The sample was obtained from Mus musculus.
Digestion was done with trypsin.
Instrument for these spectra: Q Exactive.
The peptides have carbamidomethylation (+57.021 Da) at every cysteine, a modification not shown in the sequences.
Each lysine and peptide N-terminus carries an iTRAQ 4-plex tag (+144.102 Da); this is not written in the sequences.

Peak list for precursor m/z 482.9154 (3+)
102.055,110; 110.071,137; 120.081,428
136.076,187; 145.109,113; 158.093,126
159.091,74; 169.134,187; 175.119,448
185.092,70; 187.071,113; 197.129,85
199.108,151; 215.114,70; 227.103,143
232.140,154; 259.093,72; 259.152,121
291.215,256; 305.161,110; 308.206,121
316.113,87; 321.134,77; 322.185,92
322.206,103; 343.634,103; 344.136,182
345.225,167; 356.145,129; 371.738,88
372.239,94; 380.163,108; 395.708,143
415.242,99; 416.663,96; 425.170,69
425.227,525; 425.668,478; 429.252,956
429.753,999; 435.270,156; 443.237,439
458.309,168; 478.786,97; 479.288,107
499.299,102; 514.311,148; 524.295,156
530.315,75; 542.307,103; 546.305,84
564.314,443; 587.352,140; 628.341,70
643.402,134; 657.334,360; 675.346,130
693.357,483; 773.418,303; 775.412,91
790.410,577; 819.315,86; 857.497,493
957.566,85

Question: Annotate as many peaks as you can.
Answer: 175.119 -> y1, 322.185 -> y2, 435.270 -> y3, 564.314 -> y4, 693.357 -> y5, 790.410 -> y6, 395.708 -> y6++, 259.152 -> b2, 443.237 -> b4, 542.307 -> b5, 657.334 -> b6, 158.093 -> y1-NH3, 305.161 -> y2-NH3, 546.305 -> y4-H2O, 675.346 -> y5-H2O, 425.227 -> b4-H2O, 524.295 -> b5-H2O, 415.242 -> a4, 514.311 -> a5, 356.145 -> internal PEE, 102.055 -> E immonium, 120.081 -> F immonium, 145.109 -> intact tag

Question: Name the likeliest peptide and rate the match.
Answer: GGPSVDPEELFR
Conf.: 99%

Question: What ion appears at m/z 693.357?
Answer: m/z 693.357 is assigned as y5, that is, the last 5 residues (EELFR), charge 1+.